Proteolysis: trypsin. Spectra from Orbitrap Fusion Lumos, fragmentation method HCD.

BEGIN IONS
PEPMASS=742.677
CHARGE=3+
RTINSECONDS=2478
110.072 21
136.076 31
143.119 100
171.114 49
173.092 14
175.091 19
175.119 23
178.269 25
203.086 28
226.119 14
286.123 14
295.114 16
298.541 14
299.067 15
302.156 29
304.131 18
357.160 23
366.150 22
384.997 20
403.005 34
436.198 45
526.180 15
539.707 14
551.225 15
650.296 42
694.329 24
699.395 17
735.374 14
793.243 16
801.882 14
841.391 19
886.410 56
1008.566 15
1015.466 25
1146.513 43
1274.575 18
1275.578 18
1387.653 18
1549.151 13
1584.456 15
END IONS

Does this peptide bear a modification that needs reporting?
Yes. Modification entry: carbamidomethylation on C18.

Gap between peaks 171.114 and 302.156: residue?
The two peaks differ by 131.042; this matches methionine (M), residue mass 131.040.

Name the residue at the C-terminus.
Arginine (R).

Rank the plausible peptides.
{"AVMATAMYLQMEHVVDTC[+57.0215]R": "99%"}

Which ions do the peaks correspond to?
175.119  y1
436.198  y3
551.225  y4
650.296  y5
886.410  y7
1015.466  y8
1146.513  y9
1274.575  y10
1387.653  y11
694.329  y11^2
841.391  y13^2
171.114  b2
302.156  b3
143.119  a2
173.092  int. AT
175.091  int. MA-28
203.086  int. MA
295.114  int. MY
366.150  int. AMY
110.072  immonium H
136.076  immonium Y
1275.578  y10 M+1

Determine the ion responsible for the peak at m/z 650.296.
Identity of m/z 650.296: y5 - the last 5 residues (VDTCR), charge 1+.